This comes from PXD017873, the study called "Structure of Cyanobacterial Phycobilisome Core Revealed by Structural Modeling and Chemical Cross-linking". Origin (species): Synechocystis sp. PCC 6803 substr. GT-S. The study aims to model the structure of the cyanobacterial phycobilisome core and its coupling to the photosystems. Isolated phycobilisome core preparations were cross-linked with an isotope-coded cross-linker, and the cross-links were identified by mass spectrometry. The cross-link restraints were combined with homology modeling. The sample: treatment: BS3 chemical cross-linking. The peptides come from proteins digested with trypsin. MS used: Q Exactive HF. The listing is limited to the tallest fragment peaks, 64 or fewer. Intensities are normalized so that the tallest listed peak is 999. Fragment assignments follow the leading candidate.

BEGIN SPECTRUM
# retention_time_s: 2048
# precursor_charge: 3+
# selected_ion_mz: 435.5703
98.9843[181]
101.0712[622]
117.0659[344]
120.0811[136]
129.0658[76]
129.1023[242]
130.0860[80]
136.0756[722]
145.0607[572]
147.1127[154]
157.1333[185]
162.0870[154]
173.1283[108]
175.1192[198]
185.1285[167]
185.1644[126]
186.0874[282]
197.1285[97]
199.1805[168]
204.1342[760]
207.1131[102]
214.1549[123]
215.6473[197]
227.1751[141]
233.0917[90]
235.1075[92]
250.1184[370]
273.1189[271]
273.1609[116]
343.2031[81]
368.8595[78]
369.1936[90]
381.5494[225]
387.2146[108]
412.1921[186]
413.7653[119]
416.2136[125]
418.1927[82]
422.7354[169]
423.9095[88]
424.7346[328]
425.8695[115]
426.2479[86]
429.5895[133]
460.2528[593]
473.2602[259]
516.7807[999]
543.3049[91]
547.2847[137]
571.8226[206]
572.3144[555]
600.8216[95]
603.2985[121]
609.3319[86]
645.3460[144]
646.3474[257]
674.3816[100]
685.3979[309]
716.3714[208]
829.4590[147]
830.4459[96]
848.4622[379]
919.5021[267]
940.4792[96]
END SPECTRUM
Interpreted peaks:
147.1127 y1
204.1342 y2
416.2136 y4
572.3144 y5
685.3979 y6
343.2031 y6^2+
848.4622 y7
424.7346 y7^2+
919.5021 y8
460.2528 y8^2+
609.3319 y11^2+
145.0607 b2
273.1189 b3
129.1023 y1-H2O
130.0860 y1-NH3
830.4459 y7-H2O
571.8226 y10-H2O^2+
600.8216 y11-NH3^2+
117.0659 a2
157.1333 internal-LA-CO
185.1285 internal-LA
186.0874 internal-GQ
207.1131 internal-AY-CO
235.1075 internal-AY
101.0712 immonium Q
136.0756 immonium Y
Sequence: SGQLAYLRPDGK (confidence 99%)
Chemical formula: C57H93N17O18; Precursor error: +0.5 ppm; Share of listed intensity explained: 55%; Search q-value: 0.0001; Taxon: Synechocystis sp.; Neutral mass: 1303.689 Da; Order taken from the database: P9-D10